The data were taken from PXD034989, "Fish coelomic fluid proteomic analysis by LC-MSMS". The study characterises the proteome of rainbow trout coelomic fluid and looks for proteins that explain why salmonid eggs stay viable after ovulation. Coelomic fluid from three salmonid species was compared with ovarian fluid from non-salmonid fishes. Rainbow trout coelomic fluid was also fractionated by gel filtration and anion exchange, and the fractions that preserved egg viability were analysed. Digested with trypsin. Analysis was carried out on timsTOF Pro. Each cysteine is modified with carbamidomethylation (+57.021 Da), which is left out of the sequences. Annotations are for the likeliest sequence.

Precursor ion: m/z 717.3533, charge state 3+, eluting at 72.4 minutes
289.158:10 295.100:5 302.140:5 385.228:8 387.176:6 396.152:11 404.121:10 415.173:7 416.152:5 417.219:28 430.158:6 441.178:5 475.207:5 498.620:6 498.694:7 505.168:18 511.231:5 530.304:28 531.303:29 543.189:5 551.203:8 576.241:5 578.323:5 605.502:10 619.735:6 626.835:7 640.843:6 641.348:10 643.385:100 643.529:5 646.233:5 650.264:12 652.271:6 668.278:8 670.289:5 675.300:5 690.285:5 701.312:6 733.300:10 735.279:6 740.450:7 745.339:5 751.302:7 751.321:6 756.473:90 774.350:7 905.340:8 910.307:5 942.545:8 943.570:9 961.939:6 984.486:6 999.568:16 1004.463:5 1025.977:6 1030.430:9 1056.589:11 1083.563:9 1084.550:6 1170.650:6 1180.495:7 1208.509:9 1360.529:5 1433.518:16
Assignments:
m/z 289.16: y(2)
m/z 417.22: y(3)
m/z 530.30: y(4)
m/z 643.39: y(5)
m/z 756.47: y(6)
m/z 942.55: y(7)
m/z 999.57: y(8)
m/z 1056.59: y(9)
m/z 1170.65: y(10)
m/z 1025.98: y(17)++
m/z 650.26: b(5)
m/z 751.30: b(6)
m/z 1208.51: b(11)
m/z 641.35: y(11)-NH3++
m/z 733.30: b(6)-H2O
m/z 1180.50: a(11)
m/z 404.12: internal-CDQ
m/z 415.17: internal-NGGW
m/z 505.17: internal-CDQT
What it could be: {"VFCDQTTQNGGWLLIQNR": "99%"}
Mods: only the fixed ones; Precursor mass error: +0.3 ppm; Explained intensity: 55%; Bond coverage: 12 of 17; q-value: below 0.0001; Stretches of unproven order: F2-Q5, T7-Q8, N17-R18